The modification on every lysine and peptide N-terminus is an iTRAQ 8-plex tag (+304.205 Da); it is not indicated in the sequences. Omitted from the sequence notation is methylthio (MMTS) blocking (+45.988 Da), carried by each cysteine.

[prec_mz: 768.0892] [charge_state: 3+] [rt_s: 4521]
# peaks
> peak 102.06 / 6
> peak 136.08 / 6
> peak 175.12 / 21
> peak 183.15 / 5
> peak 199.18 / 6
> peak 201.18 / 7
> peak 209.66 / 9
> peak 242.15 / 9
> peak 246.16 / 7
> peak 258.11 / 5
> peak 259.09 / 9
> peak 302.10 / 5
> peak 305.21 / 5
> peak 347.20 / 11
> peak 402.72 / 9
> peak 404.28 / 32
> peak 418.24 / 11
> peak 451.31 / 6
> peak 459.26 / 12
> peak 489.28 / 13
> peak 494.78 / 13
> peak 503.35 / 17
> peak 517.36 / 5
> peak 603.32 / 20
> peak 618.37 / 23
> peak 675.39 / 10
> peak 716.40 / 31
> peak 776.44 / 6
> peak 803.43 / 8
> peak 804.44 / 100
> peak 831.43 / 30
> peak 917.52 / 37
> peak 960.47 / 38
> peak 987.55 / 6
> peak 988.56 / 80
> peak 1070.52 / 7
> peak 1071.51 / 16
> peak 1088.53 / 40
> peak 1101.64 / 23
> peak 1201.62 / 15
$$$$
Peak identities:
mz,ion
102.06,Imm-E
175.12,y1
242.15,int LQ
246.16,y2
258.11,int QE
302.10,int DGE
347.20,y3
404.28,b1
418.24,y4
489.28,y5
503.35,b2
603.32,y6
618.37,b3
675.39,b4
716.40,y7
776.44,a5
804.44,b5
831.43,y8
917.52,b6
960.47,y9
988.56,b7
1070.52,y10-H2O
1071.51,y10-NH3
1088.53,y10
1101.64,b8
1201.62,y11
First choice: VVDGEIALLQEDLNAATAR
Confidence: 0.99
Close rivals: none in contention
Mods: only the fixed ones
Molecular formula: C92[13C]7H168N27[15N]O34
Calculated mass: 2301.2483 Da
Order not shown by the fragments: none

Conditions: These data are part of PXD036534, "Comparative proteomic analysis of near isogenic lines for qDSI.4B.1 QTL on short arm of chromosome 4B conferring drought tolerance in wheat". The sample analysed here came from Triticum aestivum. Conditions of this sample: strain: near-isogenic line pair qDSI.4B.1-8; material: flag leaf; time: 7 days after anthesis; fraction: 8. The digestion used trypsin. MS instrument: Q Exactive HF.